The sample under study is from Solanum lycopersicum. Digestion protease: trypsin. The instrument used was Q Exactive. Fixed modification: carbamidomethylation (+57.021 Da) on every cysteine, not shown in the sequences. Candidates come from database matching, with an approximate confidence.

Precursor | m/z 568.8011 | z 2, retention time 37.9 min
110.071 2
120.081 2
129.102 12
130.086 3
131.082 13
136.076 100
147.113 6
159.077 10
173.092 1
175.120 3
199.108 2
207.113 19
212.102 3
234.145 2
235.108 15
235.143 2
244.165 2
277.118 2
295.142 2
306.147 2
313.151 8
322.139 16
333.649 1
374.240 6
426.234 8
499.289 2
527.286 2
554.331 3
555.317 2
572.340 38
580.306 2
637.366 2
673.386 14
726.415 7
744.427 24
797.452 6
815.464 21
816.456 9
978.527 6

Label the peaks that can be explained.
147.113  y(1)
374.240  y(3)
572.340  y(5)
673.386  y(6)
744.427  y(7)
815.464  y(8)
978.527  y(9)
159.077  b(2)
322.139  b(3)
129.102  y(1)-H2O
130.086  y(1)-NH3
554.331  y(5)-H2O
555.317  y(5)-NH3
726.415  y(7)-H2O
797.452  y(8)-H2O
131.082  a(2)
173.092  internal AT
199.108  internal TP
207.113  internal AY-CO
235.108  internal AY
295.142  internal PTN-H2O
306.147  internal AYA
313.151  internal PTN
426.234  internal PTNL
136.076  imm(Y)

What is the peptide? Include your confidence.
SAYAATPTNLK (confidence 99%)

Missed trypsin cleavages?
No, none.